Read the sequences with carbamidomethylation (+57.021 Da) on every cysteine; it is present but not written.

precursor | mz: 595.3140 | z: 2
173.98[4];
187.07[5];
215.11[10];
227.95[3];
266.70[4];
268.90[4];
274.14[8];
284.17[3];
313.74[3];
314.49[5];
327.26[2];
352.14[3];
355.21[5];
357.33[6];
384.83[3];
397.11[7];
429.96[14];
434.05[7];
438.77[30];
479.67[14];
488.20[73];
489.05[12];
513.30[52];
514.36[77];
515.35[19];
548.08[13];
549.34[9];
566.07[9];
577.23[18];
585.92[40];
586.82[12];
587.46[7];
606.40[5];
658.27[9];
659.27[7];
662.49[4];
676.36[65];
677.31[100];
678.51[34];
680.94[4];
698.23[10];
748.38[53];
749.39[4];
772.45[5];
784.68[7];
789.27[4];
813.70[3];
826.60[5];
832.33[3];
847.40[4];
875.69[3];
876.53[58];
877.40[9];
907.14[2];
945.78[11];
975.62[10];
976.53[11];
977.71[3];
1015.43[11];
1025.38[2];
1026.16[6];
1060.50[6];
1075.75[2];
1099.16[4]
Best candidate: DVVQAYPE(me)VR - 85%
Theoretical neutral mass: 1188.6139 Da
Share of listed intensity explained: 68%
Backbone bonds with an ion: 7 of 9
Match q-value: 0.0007
From protein: ATP-dependent RNA helicase A (DHX9, Q08211)
Neutral mass: 1188.613 Da
Order not shown by the fragments: D1-V2, P7-E8
Explained peaks: 274.14 (y2) | 514.36 (y4) | 677.31 (y5) | 748.38 (y6) | 876.53 (y7) | 438.77 (y7^2) | 975.62 (y8) | 488.20 (y8^2) | 215.11 (b2) | 513.30 (b5) | 676.36 (b6) | 1015.43 (b9) | 429.96 (y7-H2O^2) | 658.27 (b6-H2O) | 187.07 (a2) | 585.92 (precursor-H2O^2) | 515.35 (y4 isotope) | 749.39 (y6 isotope) | 877.40 (y7 isotope)

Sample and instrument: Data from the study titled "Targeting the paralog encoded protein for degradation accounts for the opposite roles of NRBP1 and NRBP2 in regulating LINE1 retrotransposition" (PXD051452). Source organism: Homo sapiens. Sample details: strain: MCF-7; material: cells; extract: immunoprecipitate, in-gel trypsin digest. Cleaved with trypsin. Fragment masses are of low resolution, good to about 0.5 m/z.